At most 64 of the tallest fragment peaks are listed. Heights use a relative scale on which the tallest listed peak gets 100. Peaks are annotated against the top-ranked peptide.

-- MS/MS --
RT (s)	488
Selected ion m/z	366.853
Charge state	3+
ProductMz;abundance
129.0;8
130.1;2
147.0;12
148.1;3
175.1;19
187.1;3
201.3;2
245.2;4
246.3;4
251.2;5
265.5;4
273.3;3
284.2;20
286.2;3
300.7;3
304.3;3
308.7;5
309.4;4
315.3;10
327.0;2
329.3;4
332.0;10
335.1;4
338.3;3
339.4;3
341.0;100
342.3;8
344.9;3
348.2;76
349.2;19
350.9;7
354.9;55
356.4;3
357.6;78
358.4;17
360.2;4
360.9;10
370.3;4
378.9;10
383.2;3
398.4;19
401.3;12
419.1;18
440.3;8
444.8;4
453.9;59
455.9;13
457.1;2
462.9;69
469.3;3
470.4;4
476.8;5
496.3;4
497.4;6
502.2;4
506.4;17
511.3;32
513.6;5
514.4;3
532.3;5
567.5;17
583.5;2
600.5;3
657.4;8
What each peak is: 129.0 -> y1-H2O | 147.0 -> y1 or a2 | 175.1 -> b2 | 284.2 -> y5 2+ | 304.3 -> b3 | 315.3 -> b6 2+ | 341.0 -> y6 2+ | 360.9 -> prec-H2O 3+ | 383.2 -> y3 | 398.4 -> y7 2+ | 401.3 -> b4-H2O | 419.1 -> b4 | 462.9 -> y8 2+ | 506.4 -> y9 2+ | 532.3 -> b5 | 567.5 -> y5
Rank 1: SSEDLPSHVK (prob. 99%)
Mods: none; Elemental formula: C46H75N13O18; Calculated monoisotopic mass: 1097.5353 Da; Bond coverage: 7 of 9; Observed mass: 1097.537 Da

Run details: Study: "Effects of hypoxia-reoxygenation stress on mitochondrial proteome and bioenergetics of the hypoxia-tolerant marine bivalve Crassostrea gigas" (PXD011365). The sample was sourced from Magallana gigas. The sample: material: gill mitochondria. Digestion protease: trypsin. Fragmented using CID. Low-resolution MS/MS; allow 0.5 m/z on fragment masses.